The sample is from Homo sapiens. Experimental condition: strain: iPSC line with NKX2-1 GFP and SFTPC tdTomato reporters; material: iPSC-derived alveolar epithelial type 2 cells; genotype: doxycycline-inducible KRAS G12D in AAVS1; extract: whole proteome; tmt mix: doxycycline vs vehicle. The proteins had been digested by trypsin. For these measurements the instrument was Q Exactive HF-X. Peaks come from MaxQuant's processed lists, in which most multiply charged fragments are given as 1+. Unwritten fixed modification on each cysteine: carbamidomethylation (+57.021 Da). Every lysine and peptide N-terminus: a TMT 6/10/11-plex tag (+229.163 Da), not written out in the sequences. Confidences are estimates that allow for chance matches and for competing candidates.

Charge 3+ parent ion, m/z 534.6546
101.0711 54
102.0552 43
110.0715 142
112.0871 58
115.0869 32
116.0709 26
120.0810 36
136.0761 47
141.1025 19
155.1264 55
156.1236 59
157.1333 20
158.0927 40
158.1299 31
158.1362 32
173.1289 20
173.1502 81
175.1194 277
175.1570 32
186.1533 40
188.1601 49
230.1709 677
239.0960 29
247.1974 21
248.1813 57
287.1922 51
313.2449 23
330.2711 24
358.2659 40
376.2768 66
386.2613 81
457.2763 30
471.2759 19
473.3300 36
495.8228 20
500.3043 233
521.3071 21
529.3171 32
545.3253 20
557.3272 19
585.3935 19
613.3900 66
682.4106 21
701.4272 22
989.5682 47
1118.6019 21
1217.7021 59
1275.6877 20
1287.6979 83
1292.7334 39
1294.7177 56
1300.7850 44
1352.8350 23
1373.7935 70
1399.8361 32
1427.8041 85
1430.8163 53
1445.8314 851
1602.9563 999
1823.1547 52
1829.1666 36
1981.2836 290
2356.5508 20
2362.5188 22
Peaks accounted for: 101.0711 imm. Q, 112.0871 imm. R-17, 158.0927 y1-17, 175.1194 y1, 230.1709 tag ion, 287.1922 b1, 358.2659 a2, 386.2613 b2, 500.3043 b3, 585.3935 a4, 613.3900 b4, 682.4106 b5-18, 989.5682 y7
Hits:
#1 GVNLSGGQKQR | good, 90%
Elemental formula: C62[13C]8H122N20[15N]2O20; Matched intensity: 29%; Bonds covered: 5 of 10; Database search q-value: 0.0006; Organism: Homo sapiens; Residues the ladder does not order: S5-Q10